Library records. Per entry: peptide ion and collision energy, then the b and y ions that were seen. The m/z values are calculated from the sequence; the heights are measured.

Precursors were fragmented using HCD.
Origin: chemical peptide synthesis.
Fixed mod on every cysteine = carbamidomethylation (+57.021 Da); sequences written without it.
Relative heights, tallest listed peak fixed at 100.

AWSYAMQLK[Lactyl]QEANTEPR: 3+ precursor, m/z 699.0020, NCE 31
> (175.1190 | 35) = y1
> (258.1237 | 54) = b2
> (272.1717 | 100) = y2
> (345.1557 | 21) = b3
> (401.2143 | 25) = y3
> (408.6960 | 8) = y7 2+
> (572.7833 | 45) = y9 2+
> (616.3049 | 38) = y5
> (640.3106 | 12) = b10 2+
> (687.3420 | 73) = y6
> (740.3505 | 2) = b12 2+
> (816.3846 | 64) = y7
> (838.3552 | 3) = b7
> (919.4411 | 6) = y15 2+
> (944.4432 | 61) = y8
> (951.4393 | 8) = b8
> (1144.5593 | 60) = y9
> (1257.6433 | 14) = y10

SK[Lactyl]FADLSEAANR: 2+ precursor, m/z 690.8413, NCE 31
> (175.1190 | 89) = y1
> (288.1554 | 100) = b2
> (289.1619 | 21) = y2
> (360.1990 | 9) = y3
> (431.2361 | 22) = y4
> (435.2238 | 42) = b3
> (506.2609 | 4) = b4
> (511.2455 | 2) = b9 2+
> (560.2787 | 16) = y5
> (621.2878 | 2) = b5
> (647.3107 | 50) = y6
> (760.3948 | 35) = y7
> (875.4218 | 35) = y8
> (946.4589 | 56) = y9
> (950.4465 | 4) = b8
> (1092.5208 | 3) = b10
> (1093.5272 | 91) = y10

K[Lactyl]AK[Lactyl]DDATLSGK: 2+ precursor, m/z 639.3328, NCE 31
> (147.1128 | 22) = y1
> (204.1343 | 38) = y2
> (272.1605 | 84) = b2
> (291.1663 | 75) = y3
> (346.1847 | 1) = y7 2+
> (387.1874 | 5) = b6 2+
> (404.2504 | 27) = y4
> (437.7113 | 1) = b7 2+
> (472.2766 | 56) = b3
> (494.2533 | 1) = b8 2+
> (503.7562 | 16) = y9 2+
> (505.2980 | 23) = y5
> (537.7693 | 1) = b9 2+
> (539.2748 | 5) = y10 2+
> (566.2800 | 1) = b10 2+
> (576.3351 | 17) = y6
> (587.3035 | 9) = b4
> (691.3621 | 25) = y7
> (702.3304 | 7) = b5
> (773.3676 | 4) = b6
> (806.3890 | 71) = y8
> (874.4152 | 8) = b7
> (987.4993 | 1) = b8
> (1006.5051 | 100) = y9
> (1074.5314 | 1) = b9
> (1077.5422 | 54) = y10

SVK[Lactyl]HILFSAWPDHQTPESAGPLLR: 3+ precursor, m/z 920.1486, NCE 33
> (175.1190 | 24) = y1
> (187.1077 | 5) = b2
> (288.2030 | 7) = y2
> (387.2238 | 27) = b3
> (498.3398 | 4) = y4
> (524.2827 | 48) = b4
> (555.3613 | 6) = y5
> (626.3984 | 4) = y6
> (637.3668 | 32) = b5
> (653.3491 | 13) = y12 2+
> (713.4304 | 13) = y7
> (750.4509 | 20) = b6
> (759.3890 | 27) = y14 2+
> (795.9068 | 6) = b13 2+
> (842.4730 | 3) = y8
> (852.4286 | 15) = y15 2+
> (859.9361 | 7) = b14 2+
> (887.9472 | 8) = y16 2+
> (897.5193 | 12) = b7
> (931.4632 | 9) = y17 2+
> (939.5258 | 100) = y9
> (984.5513 | 3) = b8
> (1004.9974 | 13) = y18 2+
> (1040.5735 | 51) = y10
> (1061.5394 | 26) = y19 2+
> (1118.0814 | 19) = y20 2+
> (1168.6321 | 26) = y11
> (1186.6110 | 14) = y21 2+
> (1241.6677 | 11) = b10
> (1305.6909 | 10) = y12
> (1420.7179 | 5) = y13
> (1453.7474 | 5) = b12
> (1517.7706 | 39) = y14
> (1703.8500 | 3) = y15

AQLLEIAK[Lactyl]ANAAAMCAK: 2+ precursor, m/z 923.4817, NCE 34
> (147.1128 | 62) = y1
> (200.1030 | 100) = b2
> (218.1499 | 20) = y2
> (313.1870 | 79) = b3
> (669.3748 | 13) = b13 2+

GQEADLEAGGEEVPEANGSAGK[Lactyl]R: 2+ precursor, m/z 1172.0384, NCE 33
> (175.1190 | 8) = y1
> (186.0873 | 11) = b2
> (315.1299 | 9) = b3
> (647.3471 | 6) = y6
> (743.3206 | 6) = b7
> (761.3900 | 7) = y7
> (832.4272 | 18) = y8
> (1058.5225 | 100) = y10
> (1157.5909 | 13) = y11
> (1186.4858 | 4) = b12
> (1286.6335 | 15) = y12
> (1382.6071 | 5) = b14
> (1472.6976 | 12) = y14
> (1529.7190 | 25) = y15
> (1600.7561 | 23) = y16
> (1729.7987 | 7) = y17